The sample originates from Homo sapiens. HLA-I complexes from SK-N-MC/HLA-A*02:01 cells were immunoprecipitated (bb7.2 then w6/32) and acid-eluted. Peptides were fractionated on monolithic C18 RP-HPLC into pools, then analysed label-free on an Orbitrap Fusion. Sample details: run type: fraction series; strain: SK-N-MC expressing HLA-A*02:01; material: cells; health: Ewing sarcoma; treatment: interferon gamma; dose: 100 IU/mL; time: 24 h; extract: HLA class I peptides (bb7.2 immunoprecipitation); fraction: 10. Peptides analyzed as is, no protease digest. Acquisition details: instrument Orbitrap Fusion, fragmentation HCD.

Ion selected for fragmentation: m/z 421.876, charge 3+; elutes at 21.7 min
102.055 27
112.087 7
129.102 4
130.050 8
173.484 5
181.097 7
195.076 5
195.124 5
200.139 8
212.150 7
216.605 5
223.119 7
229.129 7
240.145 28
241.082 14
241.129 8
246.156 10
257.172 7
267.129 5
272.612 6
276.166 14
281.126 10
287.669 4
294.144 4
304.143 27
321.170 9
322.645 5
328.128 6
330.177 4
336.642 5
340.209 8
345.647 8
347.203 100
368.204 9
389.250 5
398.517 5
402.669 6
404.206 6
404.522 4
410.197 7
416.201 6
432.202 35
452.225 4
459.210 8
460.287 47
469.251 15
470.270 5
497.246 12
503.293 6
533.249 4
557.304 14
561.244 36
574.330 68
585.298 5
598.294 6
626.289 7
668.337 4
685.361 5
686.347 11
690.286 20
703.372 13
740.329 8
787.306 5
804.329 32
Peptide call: RM[+15.9949]QEENITRA
Estimated confidence: high, 99%
Molecular formula: C49H86N18O19S | Calculated mass: 1262.6037 Da | Share of listed intensity explained: 75% | Bonds covered: 7 of 9 | Organism: Homo sapiens | Neutral mass: 1262.606 Da | Order taken from the database: R1-M2, R9-A10
Fragment ions:
- E immonium, 102.055
- R-17 immonium, 112.087
- b3(2+), 216.605
- y2-17, 229.129
- b2-64, 240.145
- y2, 246.156
- b4-17(2+), 272.612
- b4(2+), 281.126
- y5(2+), 287.669
- b2, 304.143
- y3-17, 330.177
- b5-18(2+), 336.642
- b5(2+), 345.647
- y3, 347.203
- b3-64, 368.204
- b6(2+), 402.669
- a3, 404.206
- parent-17(3+), 416.201
- b3, 432.202
- b7(2+), 459.210
- y4, 460.287
- b4-64, 497.246
- a4, 533.249
- y5-17, 557.304
- b4, 561.244
- y5, 574.330
- b5-64, 626.289
- y6-18, 685.361
- y6-17, 686.347
- b5, 690.286
- y6, 703.372
- b6-64, 740.329
- b6-17, 787.306
- b6, 804.329